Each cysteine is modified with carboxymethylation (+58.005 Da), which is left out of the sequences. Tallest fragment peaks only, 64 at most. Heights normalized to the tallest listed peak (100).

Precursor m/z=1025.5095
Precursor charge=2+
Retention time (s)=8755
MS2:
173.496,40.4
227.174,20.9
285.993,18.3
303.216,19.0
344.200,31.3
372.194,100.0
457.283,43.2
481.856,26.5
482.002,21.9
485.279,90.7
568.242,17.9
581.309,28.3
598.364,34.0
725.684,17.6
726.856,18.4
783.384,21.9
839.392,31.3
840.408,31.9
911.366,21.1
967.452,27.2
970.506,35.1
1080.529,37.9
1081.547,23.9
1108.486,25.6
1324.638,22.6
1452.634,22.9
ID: [Gln->pyro-Glu]-QFLLLENEIQEEYDRK
Estimated confidence: firm, 99%
Monoisotopic mass: 2049.0055 Da
Share of listed intensity explained: 60%
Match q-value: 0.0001
Organism: Homo sapiens
Order taken from the database: Q1-L3, E6-E8, Y13-D14, R15-K16
Fragment ions:
ion	m/z
y2	303.22
a3	344.20
b3	372.19
a4	457.28
b4	485.28
y4	581.31
b5	598.36
y12^2	783.38
y6	839.39
y7	967.45
b8	970.51
y8	1080.53

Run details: Taxonomy: Homo sapiens. Conditions of this sample: material: immortalized podocytes, streptavidin pulldown; treatment: BioID bait Rac1; genotype: nucleotide-free mutant. Digestion: trypsin. Spectra were acquired on Orbitrap Fusion.